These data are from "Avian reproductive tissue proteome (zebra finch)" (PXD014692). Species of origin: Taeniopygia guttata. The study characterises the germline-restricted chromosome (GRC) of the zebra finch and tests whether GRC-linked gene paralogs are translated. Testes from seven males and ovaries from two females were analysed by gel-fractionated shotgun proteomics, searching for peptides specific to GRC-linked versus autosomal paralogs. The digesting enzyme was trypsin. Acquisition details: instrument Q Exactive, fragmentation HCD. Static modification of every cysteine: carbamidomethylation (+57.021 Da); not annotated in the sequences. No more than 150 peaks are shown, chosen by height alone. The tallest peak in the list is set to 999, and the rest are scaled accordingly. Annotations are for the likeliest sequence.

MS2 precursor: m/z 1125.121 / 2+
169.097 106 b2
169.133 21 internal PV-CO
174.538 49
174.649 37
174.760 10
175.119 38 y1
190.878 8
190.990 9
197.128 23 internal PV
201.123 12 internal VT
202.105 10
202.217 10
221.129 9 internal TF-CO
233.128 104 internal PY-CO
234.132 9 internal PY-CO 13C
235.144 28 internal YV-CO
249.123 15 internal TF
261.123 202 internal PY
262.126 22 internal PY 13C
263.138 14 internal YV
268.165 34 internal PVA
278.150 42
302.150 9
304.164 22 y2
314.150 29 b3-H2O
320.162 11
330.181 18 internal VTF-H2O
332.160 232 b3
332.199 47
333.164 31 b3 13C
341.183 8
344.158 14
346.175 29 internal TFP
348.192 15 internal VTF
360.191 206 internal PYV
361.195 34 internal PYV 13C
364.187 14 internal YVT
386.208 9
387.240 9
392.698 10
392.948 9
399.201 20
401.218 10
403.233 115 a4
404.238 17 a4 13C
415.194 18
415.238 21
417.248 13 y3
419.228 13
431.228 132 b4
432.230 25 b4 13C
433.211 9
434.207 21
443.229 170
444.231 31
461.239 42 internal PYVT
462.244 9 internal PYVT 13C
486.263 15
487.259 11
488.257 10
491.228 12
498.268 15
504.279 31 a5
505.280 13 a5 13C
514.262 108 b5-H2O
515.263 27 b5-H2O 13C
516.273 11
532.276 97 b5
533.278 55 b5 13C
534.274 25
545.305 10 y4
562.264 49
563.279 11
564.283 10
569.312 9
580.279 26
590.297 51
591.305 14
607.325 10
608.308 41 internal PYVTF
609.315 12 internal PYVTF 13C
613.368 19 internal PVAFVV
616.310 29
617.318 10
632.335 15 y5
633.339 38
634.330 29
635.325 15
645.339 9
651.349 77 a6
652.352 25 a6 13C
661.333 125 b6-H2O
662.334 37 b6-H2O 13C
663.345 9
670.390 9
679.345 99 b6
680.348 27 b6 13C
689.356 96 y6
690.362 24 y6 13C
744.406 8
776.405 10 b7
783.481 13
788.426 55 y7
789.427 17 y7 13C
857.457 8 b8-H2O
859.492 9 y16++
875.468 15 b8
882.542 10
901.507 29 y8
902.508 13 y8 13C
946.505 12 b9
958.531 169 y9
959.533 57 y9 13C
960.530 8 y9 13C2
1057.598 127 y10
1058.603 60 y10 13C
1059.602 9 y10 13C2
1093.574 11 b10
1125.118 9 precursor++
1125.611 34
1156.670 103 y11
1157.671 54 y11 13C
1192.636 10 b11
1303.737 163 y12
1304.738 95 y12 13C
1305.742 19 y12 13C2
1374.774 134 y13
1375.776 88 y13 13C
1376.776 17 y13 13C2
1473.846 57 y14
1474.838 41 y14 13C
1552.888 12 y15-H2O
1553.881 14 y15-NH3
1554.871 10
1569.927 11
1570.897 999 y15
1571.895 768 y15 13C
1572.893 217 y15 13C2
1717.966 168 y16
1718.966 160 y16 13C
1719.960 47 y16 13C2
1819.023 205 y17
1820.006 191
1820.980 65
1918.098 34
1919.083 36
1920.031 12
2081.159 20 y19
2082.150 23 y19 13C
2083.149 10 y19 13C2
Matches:
#1 APYVTFPVAFVVGLVGSQLER (98%)
Mods: none | Calculated monoisotopic mass: 2248.2256 Da | Intensity explained: 82% | Bond coverage: 19 of 20 | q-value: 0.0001 | From protein: Small integral membrane protein 12 (SMIM12, A0A674GHC4) | Species: Taeniopygia guttata | Measured neutral mass: 2248.227 Da